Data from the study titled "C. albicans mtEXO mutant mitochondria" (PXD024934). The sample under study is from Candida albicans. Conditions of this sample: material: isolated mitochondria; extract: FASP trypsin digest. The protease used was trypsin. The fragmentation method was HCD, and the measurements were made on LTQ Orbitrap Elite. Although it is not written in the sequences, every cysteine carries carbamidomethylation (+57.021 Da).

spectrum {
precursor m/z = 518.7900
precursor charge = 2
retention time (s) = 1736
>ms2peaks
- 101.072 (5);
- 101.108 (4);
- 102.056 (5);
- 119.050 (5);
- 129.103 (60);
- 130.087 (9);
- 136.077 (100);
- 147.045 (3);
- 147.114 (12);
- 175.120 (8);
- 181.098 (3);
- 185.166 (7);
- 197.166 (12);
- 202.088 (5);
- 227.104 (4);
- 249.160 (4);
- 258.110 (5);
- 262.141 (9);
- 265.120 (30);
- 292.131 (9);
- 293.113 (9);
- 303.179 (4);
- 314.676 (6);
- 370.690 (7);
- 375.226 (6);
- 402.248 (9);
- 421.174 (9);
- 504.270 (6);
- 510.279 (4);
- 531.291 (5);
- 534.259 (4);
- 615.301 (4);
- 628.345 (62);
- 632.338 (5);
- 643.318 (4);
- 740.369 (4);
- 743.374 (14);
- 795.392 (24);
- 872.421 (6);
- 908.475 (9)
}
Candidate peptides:
#1 KIYQELDK (0.99)
Modified residues: none; Elemental formula: C47H77N11O15; Precursor mass error: +5.2 ppm; Taxon: Candida albicans; Neutral mass: 1035.565 Da
Labelled peaks: 101.07: imm. Q | 101.11: a1 | 102.06: imm. E | 129.10: y1-H2O | 130.09: y1-NH3 | 136.08: imm. Y | 147.11: y1 | 262.14: y2 | 375.23: y3 | 421.17: int. YQE | 504.27: y4 | 510.28: precursor-NH3++ | 534.26: int. IYQE | 615.30: y5-NH3 | 795.39: y6 | 908.48: y7
Apparently also in the isolation window: YEDPEVQR, charge 2, m/z 518.24; its peaks: 175.12: y1 | 293.11: b2 | 303.18: y2 | 402.25: y3 | 531.29: y4 | 628.35: y5 | 743.37: y6 | 872.42: y7